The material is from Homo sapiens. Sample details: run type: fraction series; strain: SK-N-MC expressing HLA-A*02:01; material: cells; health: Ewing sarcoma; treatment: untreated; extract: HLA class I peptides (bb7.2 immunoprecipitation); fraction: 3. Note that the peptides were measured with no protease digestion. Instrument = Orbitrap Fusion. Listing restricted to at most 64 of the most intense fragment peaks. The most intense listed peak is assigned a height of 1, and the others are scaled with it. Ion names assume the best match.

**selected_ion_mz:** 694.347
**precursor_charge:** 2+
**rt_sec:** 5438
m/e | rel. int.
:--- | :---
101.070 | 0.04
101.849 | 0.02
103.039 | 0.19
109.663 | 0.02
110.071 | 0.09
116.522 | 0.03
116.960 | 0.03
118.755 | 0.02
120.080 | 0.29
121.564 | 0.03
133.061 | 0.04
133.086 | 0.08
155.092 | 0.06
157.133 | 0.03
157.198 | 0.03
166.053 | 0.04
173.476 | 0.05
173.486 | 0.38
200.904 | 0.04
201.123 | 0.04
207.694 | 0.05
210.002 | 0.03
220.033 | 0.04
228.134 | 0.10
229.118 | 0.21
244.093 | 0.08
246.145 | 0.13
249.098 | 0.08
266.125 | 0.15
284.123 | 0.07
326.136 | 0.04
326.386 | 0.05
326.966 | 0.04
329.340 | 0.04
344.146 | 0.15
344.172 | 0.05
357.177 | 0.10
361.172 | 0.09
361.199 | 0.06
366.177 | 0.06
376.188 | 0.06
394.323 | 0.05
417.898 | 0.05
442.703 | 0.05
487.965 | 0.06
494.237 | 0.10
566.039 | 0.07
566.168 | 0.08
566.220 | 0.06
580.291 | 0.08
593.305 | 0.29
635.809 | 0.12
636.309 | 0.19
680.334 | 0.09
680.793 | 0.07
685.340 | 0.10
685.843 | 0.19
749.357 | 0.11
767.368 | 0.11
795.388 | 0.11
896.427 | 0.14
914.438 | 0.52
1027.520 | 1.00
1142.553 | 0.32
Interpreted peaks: 101.07 [immonium Q]; 110.07 [immonium H]; 120.08 [immonium F]; 228.13 [y2-H2O+]; 229.12 [y2-NH3+]; 244.09 [int(DQ)]; 246.15 [y2+]; 249.10 [b2-NH3+]; 266.13 [b2+]; 344.15 [y3-NH3+]; 357.18 [int(QLD)]; 361.17 [y3+]; 361.20 [b3-H2O+]; 376.19 [int(FLD)]; 494.24 [b4+]; 593.31 [b5+]; 635.81 [b11++]; 680.33 [b6+]; 685.34 [precursor-H2O++]; 749.36 [b7-H2O+]; 767.37 [b7+]; 795.39 [y7+]; 896.43 [b8-H2O+]; 914.44 [b8+]; 1027.52 [b9+]; 1142.55 [b10+]
Putative IDs:
#1 HQLDVSSFLDQV: very strong
Modifications: none
Formula: C61H94N16O21
Theoretical neutral mass: 1386.6779 Da
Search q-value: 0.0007
Observed mass: 1386.679 Da
Order not shown by the fragments: H1-Q2, L3-D4